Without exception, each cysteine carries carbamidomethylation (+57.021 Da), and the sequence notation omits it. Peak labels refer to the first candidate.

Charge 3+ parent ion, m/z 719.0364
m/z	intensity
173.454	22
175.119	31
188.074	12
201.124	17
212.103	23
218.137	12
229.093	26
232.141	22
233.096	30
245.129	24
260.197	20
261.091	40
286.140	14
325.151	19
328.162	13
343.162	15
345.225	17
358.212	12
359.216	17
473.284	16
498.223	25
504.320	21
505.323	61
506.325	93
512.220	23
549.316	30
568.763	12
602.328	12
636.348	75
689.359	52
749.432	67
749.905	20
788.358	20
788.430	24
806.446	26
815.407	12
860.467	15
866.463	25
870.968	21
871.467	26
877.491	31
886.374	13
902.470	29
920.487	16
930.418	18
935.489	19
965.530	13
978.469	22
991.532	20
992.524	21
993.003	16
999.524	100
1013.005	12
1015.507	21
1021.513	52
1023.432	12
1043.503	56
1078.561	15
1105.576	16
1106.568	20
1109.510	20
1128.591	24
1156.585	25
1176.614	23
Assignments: y_1 +R 175.119 | y_4 +NAL 473.284 | y_5 +E 602.328 | y_6 +S 689.359 | y_7 +V 788.430 | y_8 +N 902.470 | y_9 +P 999.524 | y_13 2+ 749.905 | y_14 2+ +I 806.446 | y_15 2+ +E 870.968 | y_16 2+ +E 935.489 | y_17 2+ +D 993.003 | y_18 2+ +G 1021.513 | b_3 +LGD 286.140 | b_9 1043.503 | b_10 +I 1156.585 | y_18-NH3 2+ 1013.005 | a_9 1015.507 | a_10 1128.591 | y_15 2+ M+1 871.467
Call: LGDEEITREIPNVSENALR 99%
Explained intensity: 36%
Cleavages seen: 14 of 18
Protein: DNA-directed RNA polymerase subunit beta (rpoB, D5RF63)
Protein positions: 796-814
Neutral mass: 2154.087 Da
Likely also present: MEANNQLSGFLGR (2+, m/z 718.85): y_2 232.141 | b_2 261.091 | y_3 345.225 | y_5 549.316 | y_6 636.348 | y_7 749.432 | y_8 877.491 | y_9 991.532 | y_10 1105.576 | y_11 1176.614

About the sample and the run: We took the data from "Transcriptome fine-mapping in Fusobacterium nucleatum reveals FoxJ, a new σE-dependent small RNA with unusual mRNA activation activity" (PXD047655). Source organism: Fusobacterium nucleatum subsp. nucleatum ATCC 23726. Experimental condition: strain: ATCC 23726; material: cells; genome: NZ_CP028109.1. The sample was digested using trypsin. Instrument: Orbitrap Fusion, HCD.